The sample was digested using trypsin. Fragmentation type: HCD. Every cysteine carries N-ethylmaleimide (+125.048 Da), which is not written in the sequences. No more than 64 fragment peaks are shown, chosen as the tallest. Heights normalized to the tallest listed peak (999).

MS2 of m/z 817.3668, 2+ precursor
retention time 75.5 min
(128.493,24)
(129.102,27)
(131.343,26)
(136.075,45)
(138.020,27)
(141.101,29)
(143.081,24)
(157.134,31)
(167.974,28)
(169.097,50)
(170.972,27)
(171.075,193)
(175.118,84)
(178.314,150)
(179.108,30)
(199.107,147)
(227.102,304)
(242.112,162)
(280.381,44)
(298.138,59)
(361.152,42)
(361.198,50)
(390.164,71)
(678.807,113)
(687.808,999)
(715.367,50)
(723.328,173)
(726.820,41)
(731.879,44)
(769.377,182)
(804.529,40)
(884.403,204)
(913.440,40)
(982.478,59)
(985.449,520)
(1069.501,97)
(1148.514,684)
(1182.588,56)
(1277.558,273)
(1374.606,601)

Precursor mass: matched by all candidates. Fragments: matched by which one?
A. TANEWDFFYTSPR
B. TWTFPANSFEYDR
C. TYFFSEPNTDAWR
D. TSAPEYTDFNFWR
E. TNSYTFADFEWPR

D, TSAPEYTDFNFWR.

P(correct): 0.99
Peak labels: 175.118 y(1) +R, 361.198 y(2) +W, 769.377 y(5) +FNF, 884.403 y(6) +D, 985.449 y(7) +T, 1148.514 y(8) +Y, 1277.558 y(9) +E, 1374.606 y(10) +P, 687.808 y(10)^2+, 723.328 y(11)^2+ +A, 678.807 y(10)-H2O^2+, 171.075 b(2)-H2O, 242.112 b(3)-H2O, 141.101 int AP-CO, 169.097 int AP, 199.107 int PE-CO, 227.102 int PE, 298.138 int APE, 390.164 int PEY, 136.075 Imm-Y